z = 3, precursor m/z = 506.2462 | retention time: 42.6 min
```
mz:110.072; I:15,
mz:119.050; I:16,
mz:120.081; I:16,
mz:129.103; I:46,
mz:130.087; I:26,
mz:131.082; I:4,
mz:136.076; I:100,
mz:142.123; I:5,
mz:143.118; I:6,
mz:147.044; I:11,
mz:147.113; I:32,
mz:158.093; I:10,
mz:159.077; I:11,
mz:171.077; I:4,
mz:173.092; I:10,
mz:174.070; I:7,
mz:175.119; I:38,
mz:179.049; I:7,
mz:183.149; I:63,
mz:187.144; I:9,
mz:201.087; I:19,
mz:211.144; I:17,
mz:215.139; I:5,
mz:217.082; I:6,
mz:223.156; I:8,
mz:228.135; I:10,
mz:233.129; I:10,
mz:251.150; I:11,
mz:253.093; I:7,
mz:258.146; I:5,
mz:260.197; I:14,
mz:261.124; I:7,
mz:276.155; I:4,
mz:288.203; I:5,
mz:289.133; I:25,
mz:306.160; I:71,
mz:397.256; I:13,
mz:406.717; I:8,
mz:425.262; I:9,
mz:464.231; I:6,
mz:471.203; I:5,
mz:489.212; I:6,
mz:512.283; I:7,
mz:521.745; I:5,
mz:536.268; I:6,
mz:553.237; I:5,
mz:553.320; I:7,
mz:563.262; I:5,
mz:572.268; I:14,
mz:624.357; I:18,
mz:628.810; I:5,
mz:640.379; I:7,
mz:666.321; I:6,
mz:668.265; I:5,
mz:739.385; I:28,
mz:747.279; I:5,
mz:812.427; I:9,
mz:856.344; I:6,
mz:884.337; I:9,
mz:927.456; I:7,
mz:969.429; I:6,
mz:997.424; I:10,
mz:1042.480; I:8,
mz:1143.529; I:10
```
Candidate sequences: {"YPITDDGDKDHIK": "99%"}
Modified residues: none | Chemical formula: C66H101N17O24 | Mass error: -2.5 ppm | Backbone bonds with an ion: 10 of 12 | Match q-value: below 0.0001 | Order not fixed by the main ion series: Y1-P2, G7-D8
Peak identities: imm H = 110.072 | y1-H2O = 129.103 | y1-NH3 = 130.087 | imm Y = 136.076 | y1 = 147.113 | a2 = 233.129 | y2 = 260.197 | b2 = 261.124 | y3 = 397.256 | y7++ = 406.717 | y8++ = 464.231 | y4 = 512.283 | y9++ = 521.745 | y10-H2O++ = 563.262 | y10++ = 572.268 | y11++ = 628.810 | y5 = 640.379 | y7 = 812.427 | y8 = 927.456 | y9 = 1042.480 | y10 = 1143.529

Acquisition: Biological source: Staphylococcus aureus. Recorded for this sample: strain: SA191REV (sequence type 239); material: cells; medium: LB. Peptides were generated by digestion with trypsin. Instrument = Q Exactive HF.